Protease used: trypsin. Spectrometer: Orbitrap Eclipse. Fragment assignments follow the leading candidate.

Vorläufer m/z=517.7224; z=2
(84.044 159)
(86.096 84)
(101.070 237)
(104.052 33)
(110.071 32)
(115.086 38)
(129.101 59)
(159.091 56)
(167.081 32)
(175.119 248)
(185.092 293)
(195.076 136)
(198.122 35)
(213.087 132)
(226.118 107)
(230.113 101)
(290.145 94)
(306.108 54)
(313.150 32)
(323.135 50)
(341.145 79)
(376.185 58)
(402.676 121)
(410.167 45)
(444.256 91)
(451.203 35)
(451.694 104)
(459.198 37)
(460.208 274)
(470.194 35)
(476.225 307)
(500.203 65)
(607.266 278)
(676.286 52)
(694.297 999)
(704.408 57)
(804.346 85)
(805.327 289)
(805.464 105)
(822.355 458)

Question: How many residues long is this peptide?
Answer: Residue count: 8.

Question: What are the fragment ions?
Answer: 175.119 -> y1 +R; 290.145 -> y2 +D; 476.225 -> y3 +W; 607.266 -> y4 +M; 694.297 -> y5 +S; 822.355 -> y6 +Q; 460.208 -> y7 2+ +P; 213.087 -> b2 +DP; 341.145 -> b3 +Q; 459.198 -> y3-NH3; 676.286 -> y5-H2O; 804.346 -> y6-H2O; 805.327 -> y6-NH3; 402.676 -> y6-H2O 2+; 451.203 -> y7-H2O 2+; 451.694 -> y7-NH3 2+; 195.076 -> b2-H2O; 323.135 -> b3-H2O; 410.167 -> b4-H2O; 185.092 -> a2; 313.150 -> a3; 198.122 -> int. PQ-CO; 226.118 -> int. PQ; 84.044 -> immonium Q-NH3; 101.070 -> immonium Q; 104.052 -> immonium M; 159.091 -> immonium W

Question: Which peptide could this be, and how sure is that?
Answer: DPQSMWDR [99%]

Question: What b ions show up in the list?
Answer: b2 and b3.